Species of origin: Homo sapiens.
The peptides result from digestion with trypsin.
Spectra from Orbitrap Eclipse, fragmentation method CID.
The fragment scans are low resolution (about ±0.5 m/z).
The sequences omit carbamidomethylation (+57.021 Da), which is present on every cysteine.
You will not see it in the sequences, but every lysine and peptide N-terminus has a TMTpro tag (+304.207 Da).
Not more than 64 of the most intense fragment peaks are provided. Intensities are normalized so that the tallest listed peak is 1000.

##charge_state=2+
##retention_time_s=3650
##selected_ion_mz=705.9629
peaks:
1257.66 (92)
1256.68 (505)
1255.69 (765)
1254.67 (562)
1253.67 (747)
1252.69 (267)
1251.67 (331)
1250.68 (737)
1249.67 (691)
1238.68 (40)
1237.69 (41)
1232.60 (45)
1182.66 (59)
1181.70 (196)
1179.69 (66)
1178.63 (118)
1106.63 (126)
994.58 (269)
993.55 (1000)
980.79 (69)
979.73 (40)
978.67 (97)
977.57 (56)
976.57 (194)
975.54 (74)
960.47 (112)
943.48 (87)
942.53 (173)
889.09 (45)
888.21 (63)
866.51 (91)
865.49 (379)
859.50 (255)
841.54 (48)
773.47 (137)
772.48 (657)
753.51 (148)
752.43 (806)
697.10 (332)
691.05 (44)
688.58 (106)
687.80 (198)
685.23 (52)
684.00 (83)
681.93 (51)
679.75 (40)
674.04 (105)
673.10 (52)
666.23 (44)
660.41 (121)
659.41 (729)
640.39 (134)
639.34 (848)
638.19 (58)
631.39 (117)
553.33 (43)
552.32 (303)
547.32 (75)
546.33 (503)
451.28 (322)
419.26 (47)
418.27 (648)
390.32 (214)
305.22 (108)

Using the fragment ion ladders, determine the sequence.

With m/z 705.9629 and charge 2+, the precursor has a neutral mass of 1409.911 Da.

y-ion ladder, read starting at the C-terminus, from H2O plus a proton (19.018):
y1 451.28: +432.26 = K(+304.21)
y2 552.32: +101.04 = T
y3 639.34: +87.02 = S
y4 752.43: +113.09 = L/I
y5 865.49: +113.06 = L/I
y6 993.55: +128.06 = Q
Subtracting the last y ion from MH+: 417.37 = L/I with the terminal +304.21

Here is the b series, read from the N-terminus and starting from a proton (1.007):
b1 418.27: +417.26 = L/I with the terminal +304.21
b2 546.33: +128.06 = Q
b3 659.41: +113.08 = L/I
b4 772.48: +113.07 = L/I
b5 859.50: +87.02 = S
b6 960.47: +100.97 = T
Remaining mass between the last b ion and MH+ - H2O: 432.44 = K(+304.21)

The spectrum is assigned to IQILSTK, calculated mass 1409.910 Da. Telling L from I takes more than these masses.

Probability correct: 0.99
Annotated peaks:
  390.32 a1
  418.27 b1
  419.26 b1 isotope
  451.28 y1
  546.33 b2
  547.32 b2 isotope
  552.32 y2
  553.33 y2 isotope
  631.39 a3
  639.34 y3
  640.39 y3 isotope
  659.41 b3
  660.41 b3 isotope
  697.10 precursor-H2O++
  752.43 y4
  753.51 y4 isotope
  772.48 b4
  773.47 b4 isotope
  841.54 b5-H2O
  859.50 b5
  865.49 y5
  866.51 y5 isotope
  942.53 b6-H2O
  943.48 b6-H2O isotope
  960.47 b6
  975.54 y6-H2O
  976.57 y6-NH3
  977.57 y6-NH3 isotope
  993.55 y6
  994.58 y6 isotope